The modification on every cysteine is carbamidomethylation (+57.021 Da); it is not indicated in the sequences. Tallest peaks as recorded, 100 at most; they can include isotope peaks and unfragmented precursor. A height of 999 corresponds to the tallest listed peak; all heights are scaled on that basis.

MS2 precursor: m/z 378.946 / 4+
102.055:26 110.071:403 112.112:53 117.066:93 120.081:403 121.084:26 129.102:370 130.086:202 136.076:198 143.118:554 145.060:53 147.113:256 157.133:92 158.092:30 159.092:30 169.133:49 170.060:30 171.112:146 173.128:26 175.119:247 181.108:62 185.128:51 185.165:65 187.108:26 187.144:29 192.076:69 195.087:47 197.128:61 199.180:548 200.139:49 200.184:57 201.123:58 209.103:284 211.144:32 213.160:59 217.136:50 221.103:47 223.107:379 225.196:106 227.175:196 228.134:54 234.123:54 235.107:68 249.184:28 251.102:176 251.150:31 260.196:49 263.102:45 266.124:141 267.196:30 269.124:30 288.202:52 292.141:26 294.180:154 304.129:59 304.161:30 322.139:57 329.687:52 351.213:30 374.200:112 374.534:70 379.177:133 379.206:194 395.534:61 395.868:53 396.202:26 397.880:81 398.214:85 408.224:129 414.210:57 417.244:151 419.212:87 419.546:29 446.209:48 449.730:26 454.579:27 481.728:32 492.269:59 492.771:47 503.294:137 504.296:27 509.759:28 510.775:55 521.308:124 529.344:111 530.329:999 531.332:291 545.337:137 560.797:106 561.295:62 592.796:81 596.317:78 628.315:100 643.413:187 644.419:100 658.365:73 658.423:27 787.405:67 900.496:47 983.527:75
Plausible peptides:
- SGIAHM(+15.99)LEHLNFK [0.99]
Matched intensity: 32%; Backbone bonds with an ion: 10 of 12; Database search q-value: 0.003; Neutral mass: 1511.755 Da; Order not shown by the fragments: S1-G2, H5-M6
Peak identities:
102.055 → immonium E
110.071 → immonium H
117.066 → a2
120.081 → immonium F
121.084 → immonium F 13C
129.102 → y1-18
130.086 → y1-17
145.060 → b2
147.113 → y1
294.180 → y2
329.687 → y5^2+
379.206 → int. GIAH
395.534 → y9^3+
395.868 → y9^3+ 13C
396.202 → y9^3+ 13C2
408.224 → y3
419.212 → y10^3+
419.546 → y10^3+ 13C
503.294 → y4-18
504.296 → y4-18 13C
521.308 → y4
560.797 → y9-64^2+
561.295 → y9-64^2+ 13C
592.796 → y9^2+
596.317 → y10-64^2+
628.315 → y10^2+
658.365 → y5
787.405 → y6
900.496 → y7
983.527 → y8-64

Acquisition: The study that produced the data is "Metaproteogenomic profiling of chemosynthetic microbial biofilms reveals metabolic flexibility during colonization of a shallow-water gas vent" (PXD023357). Sample conditions: organism: microbial mat metagenome (Epsilon- and Gammaproteobacteria); material: filamentous microbial biofilm; setting: shallow-water marine gas vent, about 3 m depth; extract: total protein, Laemmli buffer and urea, in-gel trypsin digest; method: label-free nanoLC-MS/MS, C18, Q Exactive HF, data-dependent acquisition. The proteins had been digested by trypsin.